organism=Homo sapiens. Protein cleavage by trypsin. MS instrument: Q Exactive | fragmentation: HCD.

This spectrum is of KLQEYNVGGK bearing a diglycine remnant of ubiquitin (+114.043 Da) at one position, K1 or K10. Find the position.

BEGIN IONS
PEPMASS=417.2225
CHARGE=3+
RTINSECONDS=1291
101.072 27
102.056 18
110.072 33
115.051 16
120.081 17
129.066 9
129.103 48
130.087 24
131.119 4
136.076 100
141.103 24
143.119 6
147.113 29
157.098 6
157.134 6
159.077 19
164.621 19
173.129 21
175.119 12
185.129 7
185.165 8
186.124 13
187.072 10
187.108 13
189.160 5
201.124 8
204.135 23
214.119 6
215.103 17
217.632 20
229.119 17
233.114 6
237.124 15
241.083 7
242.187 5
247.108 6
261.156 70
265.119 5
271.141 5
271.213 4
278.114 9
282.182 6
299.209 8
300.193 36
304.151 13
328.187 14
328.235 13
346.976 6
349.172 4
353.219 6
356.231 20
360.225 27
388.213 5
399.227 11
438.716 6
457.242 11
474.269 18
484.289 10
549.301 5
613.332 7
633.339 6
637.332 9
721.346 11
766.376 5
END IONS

The evidence from y1 at 147.113, y2 at 204.135 and y4 at 360.225 fits K1 and not K10. K1 carries the modification: K(+114.04)LQEYNVGGK.

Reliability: confident, 99%
Ions assigned: immonium Q (101.072), immonium E (102.056), y1-H2O (129.103), y1-NH3 (130.087), immonium Y (136.076), y1 (147.113), y2-H2O (186.124), y2-NH3 (187.108), y2 (204.135), internal VGG (214.119), y3 (261.156), internal NVG (271.141), a2 (328.235), b2 (356.231), y4 (360.225), y8-H2O++ (438.716), y5-NH3 (457.242), y5 (474.269), b3 (484.289), b4 (613.332), y6 (637.332), y7 (766.376)